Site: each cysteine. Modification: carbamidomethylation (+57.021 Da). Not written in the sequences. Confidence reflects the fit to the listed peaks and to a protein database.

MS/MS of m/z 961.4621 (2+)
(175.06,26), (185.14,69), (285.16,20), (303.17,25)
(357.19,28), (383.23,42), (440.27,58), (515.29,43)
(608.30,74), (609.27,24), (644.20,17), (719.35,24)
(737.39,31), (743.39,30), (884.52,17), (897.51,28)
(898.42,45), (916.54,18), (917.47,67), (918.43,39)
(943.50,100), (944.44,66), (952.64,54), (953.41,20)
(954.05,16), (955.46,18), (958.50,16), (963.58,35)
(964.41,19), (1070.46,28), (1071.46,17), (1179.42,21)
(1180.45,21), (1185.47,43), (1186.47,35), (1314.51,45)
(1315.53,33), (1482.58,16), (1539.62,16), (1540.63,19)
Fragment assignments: 383.23 [y3 +PMK(+8.01)], 440.27 [y4 +G], 608.30 [y6 +PA], 737.39 [y7 +E], 1179.42 [y11], 303.17 [b2 +K(+8.01)R(+10.01)], 515.29 [b4 +PD], 644.20 [b5 +E], 743.39 [b6 +V], 955.46 [b8 +PD], 1070.46 [b9 +D], 1185.47 [b10 +D], 1314.51 [b11 +E], 1482.58 [b13 +PA], 1539.62 [b14 +G], 719.35 [y7-H2O], 285.16 [b2-H2O], 884.52 [b16²⁺ or y16-H2O²⁺], 952.64 [p-H2O²⁺], 609.27 [y6 13C], 1071.46 [b9 13C], 1186.47 [b10 13C], 1315.53 [b11 13C], 1540.63 [b14 13C]
Peptide candidates:
  K(+8.01)R(+10.01)PDEVPDDDEPAGPMK(+8.01)	near certain, 99%
Molecular formula: C61[13C]18H126N14[15N]8O30S
Taxon: Homo sapiens
Neutral mass: 1920.910 Da
Order not fixed by the main ion series: K1-R2, P3-D4, P7-D8, P12-A13, P15-K17

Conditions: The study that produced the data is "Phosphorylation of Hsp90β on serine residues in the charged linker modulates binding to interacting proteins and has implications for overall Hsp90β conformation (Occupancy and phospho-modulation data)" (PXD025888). Sample species: Homo sapiens. The mass spectrometer used for acquisition was Orbitrap Fusion. Expect fragment mass errors of up to 0.5 m/z.